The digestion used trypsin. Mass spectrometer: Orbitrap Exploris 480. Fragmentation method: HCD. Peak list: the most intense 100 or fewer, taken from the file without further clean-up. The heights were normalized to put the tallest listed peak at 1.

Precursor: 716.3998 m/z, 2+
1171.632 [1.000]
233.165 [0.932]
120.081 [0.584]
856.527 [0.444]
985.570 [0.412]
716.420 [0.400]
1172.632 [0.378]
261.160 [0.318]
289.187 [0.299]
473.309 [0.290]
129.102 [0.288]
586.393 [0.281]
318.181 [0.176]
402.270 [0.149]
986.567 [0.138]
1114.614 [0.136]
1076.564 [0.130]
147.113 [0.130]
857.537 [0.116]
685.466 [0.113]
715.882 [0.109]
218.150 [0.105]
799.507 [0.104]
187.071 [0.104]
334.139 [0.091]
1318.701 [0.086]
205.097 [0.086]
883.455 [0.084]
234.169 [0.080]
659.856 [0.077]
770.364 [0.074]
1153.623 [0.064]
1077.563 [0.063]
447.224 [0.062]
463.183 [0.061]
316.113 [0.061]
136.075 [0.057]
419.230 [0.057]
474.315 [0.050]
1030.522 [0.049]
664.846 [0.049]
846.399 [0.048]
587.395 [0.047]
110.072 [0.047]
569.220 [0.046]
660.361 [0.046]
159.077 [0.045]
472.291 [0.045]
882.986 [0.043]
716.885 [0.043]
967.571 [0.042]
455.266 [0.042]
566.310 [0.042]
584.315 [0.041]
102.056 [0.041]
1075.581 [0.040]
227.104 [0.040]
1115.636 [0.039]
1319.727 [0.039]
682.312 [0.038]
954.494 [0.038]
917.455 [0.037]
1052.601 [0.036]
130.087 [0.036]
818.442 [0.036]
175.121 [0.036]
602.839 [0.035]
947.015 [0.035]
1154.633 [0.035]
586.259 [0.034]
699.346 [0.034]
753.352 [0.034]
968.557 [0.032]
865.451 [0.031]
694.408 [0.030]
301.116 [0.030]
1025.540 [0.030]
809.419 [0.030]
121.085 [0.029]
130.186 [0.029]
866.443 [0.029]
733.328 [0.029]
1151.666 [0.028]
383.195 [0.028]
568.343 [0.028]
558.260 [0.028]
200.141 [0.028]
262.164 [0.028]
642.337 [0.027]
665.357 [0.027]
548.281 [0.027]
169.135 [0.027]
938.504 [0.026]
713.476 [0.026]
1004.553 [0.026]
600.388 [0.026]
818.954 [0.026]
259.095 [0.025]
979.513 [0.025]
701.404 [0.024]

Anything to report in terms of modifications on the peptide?
No reportable modification.

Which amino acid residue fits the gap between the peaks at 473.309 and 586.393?
Difference 113.084, in line with leucine or isoleucine (L/I) (residue mass 113.084).

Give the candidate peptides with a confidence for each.
LFGEEGNVIAIAAK
Match confidence: 99%

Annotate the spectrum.
1171.632 -> y12, 233.165 -> a2, 120.081 -> immonium F, 856.527 -> y9, 985.570 -> y10, 1172.632 -> y12 isotope, 261.160 -> b2, 289.187 -> y3, 473.309 -> y5, 129.102 -> y1-H2O, 586.393 -> y6, 318.181 -> b3, 402.270 -> y4, 986.567 -> y10 isotope, 1114.614 -> y11, 147.113 -> y1, 857.537 -> y9 isotope, 685.466 -> y7, 218.150 -> y2, 799.507 -> y8, 187.071 -> internal GE, 334.139 -> internal FGE, 1318.701 -> y13, 205.097 -> internal FG, 234.169 -> a2 isotope, 659.856 -> y13^2, 1153.623 -> y12-H2O, 447.224 -> b4, 463.183 -> internal FGEE, 316.113 -> internal GEE, 419.230 -> a4, 474.315 -> y5 isotope, 1030.522 -> b10, 846.399 -> b8, 587.395 -> y6 isotope, 660.361 -> y13^2 isotope, 159.077 -> internal GE-CO, 102.056 -> immonium E, 130.087 -> y1-NH3, 1154.633 -> y12-H2O isotope, 301.116 -> internal EGN, 121.085 -> immonium F isotope, 558.260 -> b5-H2O, 200.141 -> y2-H2O, 262.164 -> b2 isotope

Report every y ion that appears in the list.
y1, y2, y3, y4, y5, y6, y7, y8, y9, y10, y11, y12 and y13.

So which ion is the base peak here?
m/z 1171.632 corresponds to y12, i.e. the last 12 residues (GEEGNVIAIAAK), charge 1+.

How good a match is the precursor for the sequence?
The error is +5.7 ppm relative to the theoretical m/z of 716.3957.